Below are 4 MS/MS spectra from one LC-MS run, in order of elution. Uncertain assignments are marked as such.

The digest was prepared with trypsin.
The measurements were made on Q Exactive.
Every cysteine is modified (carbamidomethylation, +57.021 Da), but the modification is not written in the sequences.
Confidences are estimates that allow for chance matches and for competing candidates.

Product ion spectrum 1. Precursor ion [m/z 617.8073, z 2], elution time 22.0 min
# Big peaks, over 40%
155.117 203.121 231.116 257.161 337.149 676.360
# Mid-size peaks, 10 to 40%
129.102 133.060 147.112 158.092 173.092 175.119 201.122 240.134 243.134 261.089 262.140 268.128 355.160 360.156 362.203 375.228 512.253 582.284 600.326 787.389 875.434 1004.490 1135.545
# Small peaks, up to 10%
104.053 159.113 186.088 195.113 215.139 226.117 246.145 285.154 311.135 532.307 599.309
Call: VMEAQGSGLTNK, probability 98%
Explained intensity: 39%
Annotation:
m/z 203.121: a2
m/z 231.116: b2
m/z 676.360: y7
m/z 129.102: y1-18
m/z 1004.490: y10
m/z 147.112: y1
m/z 360.156: b3
m/z 362.203: y3
m/z 787.389: y8-17
m/z 1135.545: y11
m/z 104.053: M immonium
m/z 532.307: y5

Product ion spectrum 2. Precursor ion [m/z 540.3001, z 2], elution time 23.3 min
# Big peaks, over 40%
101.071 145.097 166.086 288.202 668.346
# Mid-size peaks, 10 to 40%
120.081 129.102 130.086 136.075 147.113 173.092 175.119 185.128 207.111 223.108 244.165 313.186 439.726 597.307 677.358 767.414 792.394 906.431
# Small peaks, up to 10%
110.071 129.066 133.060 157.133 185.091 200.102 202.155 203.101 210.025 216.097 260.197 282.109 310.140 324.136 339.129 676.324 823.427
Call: LAQVAGHDLR, probability 95%
Explained intensity: 42%
Annotation:
m/z 668.346: y6
m/z 101.071: Q immonium
m/z 288.202: y2
m/z 767.414: y7
m/z 313.186: b3
m/z 597.307: y5
m/z 185.128: b2
m/z 175.119: y1
m/z 792.394: b8
m/z 439.726: y8-17^2
m/z 157.133: a2
m/z 110.071: H immonium

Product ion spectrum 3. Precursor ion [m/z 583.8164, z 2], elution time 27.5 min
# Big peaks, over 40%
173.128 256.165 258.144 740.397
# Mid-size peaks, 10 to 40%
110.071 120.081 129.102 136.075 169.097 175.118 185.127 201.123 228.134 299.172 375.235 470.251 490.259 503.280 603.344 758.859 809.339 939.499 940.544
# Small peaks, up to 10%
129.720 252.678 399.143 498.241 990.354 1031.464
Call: not identified

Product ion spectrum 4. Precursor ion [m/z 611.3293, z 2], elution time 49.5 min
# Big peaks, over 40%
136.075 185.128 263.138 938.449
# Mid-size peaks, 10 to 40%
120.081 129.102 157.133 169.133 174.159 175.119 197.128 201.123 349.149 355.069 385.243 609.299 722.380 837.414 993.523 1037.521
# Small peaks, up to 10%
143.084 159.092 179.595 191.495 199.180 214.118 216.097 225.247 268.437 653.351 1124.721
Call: IAVTDLAYEAR, probability 90%
Explained intensity: 48%
Annotation:
m/z 136.075: Y immonium
m/z 185.128: b2
m/z 938.449: y8
m/z 385.243: b4
m/z 157.133: a2
m/z 175.119: y1
m/z 609.299: y5
m/z 201.123: int(VT)
m/z 722.380: y6
m/z 1037.521: y9
m/z 837.414: y7